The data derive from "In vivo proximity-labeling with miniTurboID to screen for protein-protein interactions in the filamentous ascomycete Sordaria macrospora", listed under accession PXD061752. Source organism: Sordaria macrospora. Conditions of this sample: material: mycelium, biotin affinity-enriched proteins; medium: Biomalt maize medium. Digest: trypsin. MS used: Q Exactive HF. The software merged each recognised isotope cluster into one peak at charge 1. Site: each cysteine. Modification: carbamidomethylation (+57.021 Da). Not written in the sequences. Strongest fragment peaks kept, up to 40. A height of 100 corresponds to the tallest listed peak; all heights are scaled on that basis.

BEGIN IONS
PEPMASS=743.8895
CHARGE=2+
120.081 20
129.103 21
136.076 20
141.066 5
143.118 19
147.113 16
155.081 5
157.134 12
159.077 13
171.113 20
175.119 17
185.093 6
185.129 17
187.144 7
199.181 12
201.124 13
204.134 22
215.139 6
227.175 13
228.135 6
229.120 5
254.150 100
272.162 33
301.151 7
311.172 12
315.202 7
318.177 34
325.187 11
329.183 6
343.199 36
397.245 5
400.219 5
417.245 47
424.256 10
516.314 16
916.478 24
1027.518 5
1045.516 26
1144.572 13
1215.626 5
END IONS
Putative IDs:
1. GTIAVEGS(+27.99)DLVVNGK (high)
PTMs: formylation on S8 | Chemical formula: C63H107N17O24 | Matched intensity: 82% | Backbone bonds with an ion: 10 of 14 | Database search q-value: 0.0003 | Organism: Sordaria macrospora | Order not shown by the fragments: G1-T2, G7-L10
Explained peaks:
| m/z | ion |
|---|---|
| 147.113 | y1+ |
| 204.134 | y2+ |
| 318.177 | y3+ |
| 417.245 | y4+ |
| 516.314 | y5+ |
| 916.478 | y9+ |
| 1045.516 | y10+ |
| 1144.572 | y11+ |
| 1215.626 | y12+ |
| 159.077 | b2+ |
| 272.162 | b3+ |
| 343.199 | b4+ |
| 129.103 | y1-H2O+ |
| 301.151 | y3-NH3+ |
| 400.219 | y4-NH3+ |
| 1027.518 | y10-H2O+ |
| 141.066 | b2-H2O+ |
| 254.150 | b3-H2O+ |
| 325.187 | b4-H2O+ |
| 424.256 | b5-H2O+ |
| 315.202 | a4+ |
| 143.118 | internal AV-CO |
| 157.134 | internal IA-CO |
| 171.113 | internal AV |
| 185.129 | internal IA |
| 187.144 | internal TI-CO |
| 201.124 | internal VE-CO |
| 215.139 | internal TI |
| 229.120 | internal VE |